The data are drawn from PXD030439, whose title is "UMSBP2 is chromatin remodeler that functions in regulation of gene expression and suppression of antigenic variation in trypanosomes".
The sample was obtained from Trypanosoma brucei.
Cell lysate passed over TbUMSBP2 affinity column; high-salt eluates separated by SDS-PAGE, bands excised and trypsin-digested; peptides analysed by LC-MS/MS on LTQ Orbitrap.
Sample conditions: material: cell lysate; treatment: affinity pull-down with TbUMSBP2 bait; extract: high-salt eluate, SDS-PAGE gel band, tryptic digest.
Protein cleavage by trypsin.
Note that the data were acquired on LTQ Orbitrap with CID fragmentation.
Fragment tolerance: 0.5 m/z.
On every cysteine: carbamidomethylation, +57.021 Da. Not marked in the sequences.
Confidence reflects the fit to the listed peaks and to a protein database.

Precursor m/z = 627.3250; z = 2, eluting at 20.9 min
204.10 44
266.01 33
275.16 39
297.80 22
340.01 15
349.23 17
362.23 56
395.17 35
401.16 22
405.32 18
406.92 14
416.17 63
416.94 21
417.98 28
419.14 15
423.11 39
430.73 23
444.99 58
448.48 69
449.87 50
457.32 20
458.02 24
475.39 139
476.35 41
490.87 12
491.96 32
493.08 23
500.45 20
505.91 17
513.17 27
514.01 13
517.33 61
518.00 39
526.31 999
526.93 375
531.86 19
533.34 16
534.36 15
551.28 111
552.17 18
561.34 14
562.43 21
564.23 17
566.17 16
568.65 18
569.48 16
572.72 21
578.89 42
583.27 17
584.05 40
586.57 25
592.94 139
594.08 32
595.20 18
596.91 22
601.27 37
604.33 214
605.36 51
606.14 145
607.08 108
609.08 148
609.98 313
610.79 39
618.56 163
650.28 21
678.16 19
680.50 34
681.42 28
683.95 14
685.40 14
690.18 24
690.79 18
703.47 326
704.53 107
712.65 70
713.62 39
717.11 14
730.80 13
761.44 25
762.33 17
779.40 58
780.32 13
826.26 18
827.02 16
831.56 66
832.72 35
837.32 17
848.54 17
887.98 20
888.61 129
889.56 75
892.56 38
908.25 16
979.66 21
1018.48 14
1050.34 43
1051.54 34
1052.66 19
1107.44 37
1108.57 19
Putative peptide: SDYGKVELSAGK [secure, 99%]
Modified residues: none; Precursor error: +4.4 ppm; Explained intensity: 49%; Bond coverage: 9 of 11; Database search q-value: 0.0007; Neutral mass: 1252.635 Da; Order taken from the database: S1-D2, G11-K12
Peak identities: 204.10 is y2 | 275.16 is y3 | 362.23 is y4 | 395.17 is a4 | 423.11 is b4 | 457.32 is y5-H2O | 475.39 is y5 | 476.35 is y5 isotope | 526.31 is y10++ | 551.28 is b5 | 552.17 is b5 isotope | 604.33 is y6 | 605.36 is y6 isotope | 618.56 is prec-H2O++ | 650.28 is b6 | 703.47 is y7 | 704.53 is y7 isotope | 761.44 is b7-H2O | 779.40 is b7 | 780.32 is b7 isotope | 831.56 is y8 | 832.72 is y8 isotope | 888.61 is y9 | 889.56 is y9 isotope | 892.56 is b8 | 979.66 is b9